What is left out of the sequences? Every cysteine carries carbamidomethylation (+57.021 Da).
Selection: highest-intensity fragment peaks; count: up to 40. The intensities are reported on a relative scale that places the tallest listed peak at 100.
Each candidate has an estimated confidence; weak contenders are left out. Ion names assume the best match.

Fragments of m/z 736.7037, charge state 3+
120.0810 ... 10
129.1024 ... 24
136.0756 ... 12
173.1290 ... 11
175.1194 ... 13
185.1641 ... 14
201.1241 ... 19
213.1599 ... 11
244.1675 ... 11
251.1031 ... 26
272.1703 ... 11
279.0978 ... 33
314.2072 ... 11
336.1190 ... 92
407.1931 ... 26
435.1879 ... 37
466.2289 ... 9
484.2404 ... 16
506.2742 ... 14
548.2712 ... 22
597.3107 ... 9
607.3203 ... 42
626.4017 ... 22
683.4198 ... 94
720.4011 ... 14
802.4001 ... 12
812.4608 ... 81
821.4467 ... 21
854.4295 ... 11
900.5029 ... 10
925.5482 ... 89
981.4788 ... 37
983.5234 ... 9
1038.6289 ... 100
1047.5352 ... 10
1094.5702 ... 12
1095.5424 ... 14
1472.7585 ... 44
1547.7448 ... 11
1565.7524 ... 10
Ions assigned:
  120.08 immonium F
  175.12 y1
  272.17 y2
  484.24 b5-H2O
  506.27 y4
  607.32 y5
  720.40 y6
  821.45 y7
  981.48 y8
  1094.57 y9
Leading candidate: EATSLLGENQALCTITSFPR (confidence 90%)
Molecular formula: C94H154N26O33S
Theoretical neutral mass: 2207.0892 Da
Mass error: +0.0 ppm
Bond coverage: 8 of 19
Neutral mass: 2207.089 Da
Order not shown by the fragments: E1-A11, S17-F18

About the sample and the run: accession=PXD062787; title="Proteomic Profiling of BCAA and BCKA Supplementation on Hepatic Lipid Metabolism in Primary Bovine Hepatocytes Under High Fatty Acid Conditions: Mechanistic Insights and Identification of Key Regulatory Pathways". Organism of origin: Bos taurus. Experimental condition: material: primary hepatocytes; treatment: BCAA supplementation (33% extra valine, leucine, isoleucine); medium: serum-free medium mimicking early postpartum plasma with 1 mM fatty acids; time: 72 h. Enzymatic digestion was performed using trypsin. The experiment used Q Exactive as its mass spectrometer.